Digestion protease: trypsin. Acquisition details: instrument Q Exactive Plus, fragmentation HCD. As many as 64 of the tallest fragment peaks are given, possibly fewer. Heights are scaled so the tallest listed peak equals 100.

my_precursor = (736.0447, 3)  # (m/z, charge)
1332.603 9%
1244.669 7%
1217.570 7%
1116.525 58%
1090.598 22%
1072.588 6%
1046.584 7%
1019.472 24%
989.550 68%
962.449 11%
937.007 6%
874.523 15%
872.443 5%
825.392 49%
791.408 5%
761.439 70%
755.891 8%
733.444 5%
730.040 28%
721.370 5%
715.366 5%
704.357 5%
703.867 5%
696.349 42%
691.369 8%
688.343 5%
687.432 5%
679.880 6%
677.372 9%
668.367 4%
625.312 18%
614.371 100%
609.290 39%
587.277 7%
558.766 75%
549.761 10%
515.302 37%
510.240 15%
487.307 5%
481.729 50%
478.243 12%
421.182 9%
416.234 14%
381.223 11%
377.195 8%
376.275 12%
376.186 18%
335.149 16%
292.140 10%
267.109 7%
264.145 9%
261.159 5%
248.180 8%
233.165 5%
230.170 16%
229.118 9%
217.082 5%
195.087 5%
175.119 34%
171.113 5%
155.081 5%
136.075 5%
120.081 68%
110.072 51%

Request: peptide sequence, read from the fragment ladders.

The neutral mass of the precursor (m/z 736.0447, 3+) is 2205.112 Da.

For the y series, read from the C-terminus and start from water plus a proton (19.018):
y1 175.119: +156.101 = R
y3 377.195: +202.076 = perhaps A + M, or D + S, or T + T (order unknown)
y4 478.243: +101.048 = T
y5 625.312: +147.069 = F
y6 696.349: +71.037 = A
y7 825.392: +129.043 = E
y8 962.449: +137.057 = H
y9 1019.472: +57.023 = G
y10 1116.525: +97.053 = P
y11 1217.570: +101.045 = T
y12 1332.603: +115.033 = D
Taking the last y ion from MH+ leaves 873.52 = a gap that this step does not resolve

b-ion ladder, read starting at the N-terminus, from a single proton (1.007):
b? 416.234: +415.227 = perhaps W, or A + D, or E + G, after taking off the terminal +229.16 (order unknown)
b? 515.302: +99.068 = V
b? 614.371: +99.069 = V
b? 761.439: +147.068 = F
b? 874.523: +113.084 = L/I
b? 989.550: +115.027 = D
b? 1090.598: +101.048 = T
b? 1244.669: +154.071 = perhaps G + P (order unknown)

Putting the steps together: [415.227 Da]VVFLDTPGHEAFT[202.076 Da]R. This is not a full sequence. I and L are not distinguished.

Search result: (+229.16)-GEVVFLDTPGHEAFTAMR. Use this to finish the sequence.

415.227 = (+229.16)-GE (calculated 415.227)
202.076 = AM (calculated 202.078)
Its calculated mass is 2205.109 Da, and the precursor gives 2205.112.

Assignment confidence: very strong, 99%
What each peak is: 110.072 Imm-H | 120.081 Imm-F | 155.081 int(PG) | 175.119 y1 | 195.087 int(GH) | 217.082 int(DT) | 229.118 int(EV) | 230.170 intact tag | 233.165 int(FL-CO) | 261.159 int(FL) | 267.109 int(HE) | 292.140 int(PGH) | 376.186 int(FLD) | 377.195 y3 | 416.234 b2 | 421.182 int(PGHE) | 478.243 y4 | 481.729 y8++ | 487.307 a3 | 510.240 y9++ | 515.302 b3 | 549.761 y10-H2O++ | 558.766 y10++ | 609.290 y11++ | 614.371 b4 | 625.312 y5 | 691.369 b11++ | 696.349 y6 | 730.040 precursor-H2O+++ | 733.444 a5 | 755.891 b12++ | 761.439 b5 | 791.408 b13++ | 825.392 y7 | 874.523 b6 | 962.449 y8 | 989.550 b7 | 1019.472 y9 | 1072.588 b8-H2O | 1090.598 b8 | 1116.525 y10 | 1217.570 y11 | 1244.669 b10 | 1332.603 y12